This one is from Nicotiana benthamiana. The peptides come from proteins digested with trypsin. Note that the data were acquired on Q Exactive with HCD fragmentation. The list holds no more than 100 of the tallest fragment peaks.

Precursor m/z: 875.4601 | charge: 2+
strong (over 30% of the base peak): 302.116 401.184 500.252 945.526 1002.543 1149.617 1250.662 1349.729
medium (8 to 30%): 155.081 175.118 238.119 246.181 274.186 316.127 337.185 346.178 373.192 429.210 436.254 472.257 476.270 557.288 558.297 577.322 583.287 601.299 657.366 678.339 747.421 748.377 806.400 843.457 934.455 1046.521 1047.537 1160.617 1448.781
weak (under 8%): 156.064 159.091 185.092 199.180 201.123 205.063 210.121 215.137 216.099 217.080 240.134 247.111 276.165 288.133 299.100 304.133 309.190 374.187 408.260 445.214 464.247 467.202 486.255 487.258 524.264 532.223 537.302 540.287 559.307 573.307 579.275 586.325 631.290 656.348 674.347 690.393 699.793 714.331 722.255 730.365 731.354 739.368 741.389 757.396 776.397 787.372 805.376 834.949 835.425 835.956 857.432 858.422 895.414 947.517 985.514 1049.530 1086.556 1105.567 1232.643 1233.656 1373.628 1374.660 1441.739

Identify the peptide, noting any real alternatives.
PGM[+15.9949]VVTFGPTGLTTEVK
Probability: 0.95

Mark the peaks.
mz,ion
246.181,y2
476.270,y4
577.322,y5
690.393,y6
747.421,y7
945.526,y9
1002.543,y10
1149.617,y11
1250.662,y12
1349.729,y13
1448.781,y14
155.081,b2
302.116,b3
401.184,b4
500.252,b5
601.299,b6
748.377,b7
559.307,y5-H2O
985.514,y10-NH3
1232.643,y12-H2O
238.119,b3-CH4SO
337.185,b4-CH4SO
436.254,b5-CH4SO
537.302,b6-CH4SO
583.287,b6-H2O
730.365,b7-H2O
741.389,b8-CH4SO
787.372,b8-H2O
373.192,a4
472.257,a5
573.307,a6
843.457,precursor-CH4SO++
201.123,int(VT)
205.063,int(GM[+15.9949])
215.137,int(LT)
247.111,int(M[+15.9949]V)
304.133,int(GM[+15.9949]V)
346.178,int(M[+15.9949]VV)
1233.656,y12-H2O M+1